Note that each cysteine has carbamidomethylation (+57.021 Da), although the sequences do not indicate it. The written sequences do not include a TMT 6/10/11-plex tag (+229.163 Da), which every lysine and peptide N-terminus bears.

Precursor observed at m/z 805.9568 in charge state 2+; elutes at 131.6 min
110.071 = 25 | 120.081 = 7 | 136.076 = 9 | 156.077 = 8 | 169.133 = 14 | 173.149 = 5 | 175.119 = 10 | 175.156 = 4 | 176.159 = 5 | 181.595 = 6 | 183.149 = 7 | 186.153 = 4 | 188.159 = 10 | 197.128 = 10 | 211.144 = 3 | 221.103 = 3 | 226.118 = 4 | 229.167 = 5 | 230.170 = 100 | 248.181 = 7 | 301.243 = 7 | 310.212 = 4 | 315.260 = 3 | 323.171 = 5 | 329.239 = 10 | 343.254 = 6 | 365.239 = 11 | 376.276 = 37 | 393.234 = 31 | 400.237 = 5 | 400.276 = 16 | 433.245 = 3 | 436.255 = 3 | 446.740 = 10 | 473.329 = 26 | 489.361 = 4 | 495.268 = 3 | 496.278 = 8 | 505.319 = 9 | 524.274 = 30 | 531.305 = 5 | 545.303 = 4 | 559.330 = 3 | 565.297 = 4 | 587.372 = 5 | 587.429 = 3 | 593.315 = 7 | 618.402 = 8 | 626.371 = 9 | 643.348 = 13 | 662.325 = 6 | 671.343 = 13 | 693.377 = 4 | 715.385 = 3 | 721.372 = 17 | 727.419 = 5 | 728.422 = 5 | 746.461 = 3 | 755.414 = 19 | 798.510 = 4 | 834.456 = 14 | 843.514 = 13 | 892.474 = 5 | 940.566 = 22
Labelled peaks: y1 +K 376.276 | y2 +E 505.319 | y3 +L 618.402 | y4 +Q 746.461 | y5 +P 843.514 | y6 +P 940.566 | b1 +Y 393.234 | b2 +M 524.274 | b3 +F 671.343 | a1 365.239 | a2 496.278 | a3 643.348 | int PPQ 323.171 | int PPQL 436.255 | int PPQLE 565.297 | imm. F 120.081 | imm. Y 136.076 | tag ion 230.170
Possible identities:
1. YMFPPQLEK 99%
PTMs: only the fixed ones
Molecular formula: C71[13C]8H121N13[15N]2O18S
Intensity explained: 49%
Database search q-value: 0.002
Observed mass: 1609.899 Da
Probable co-eluting peptide: VAPEEHPVLLTEAPLNPK (3+), giving b2 400.276 | y2 473.329 | y3 587.372 | b4 626.371 | b5 755.414 | b6 892.474

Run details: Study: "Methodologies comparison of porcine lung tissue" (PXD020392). Material from Sus scrofa domesticus was analysed. Lung proteins extracted by boiling in SDS/NP-40 lysis buffer, BCA and in-gel quantitation, TMT 11-plex labelling, peptide fractionation, Orbitrap LC-MS with MS2, SPS-MS3 or RTS-MS3 acquisition. Conditions of this sample: material: lung tissue; tmt mix: control and hydrogen sulfide inhalation lung samples; fraction: fraction 4. Cleavage enzyme: trypsin. Instrument used: Orbitrap Fusion Lumos. Fragmentation used: HCD.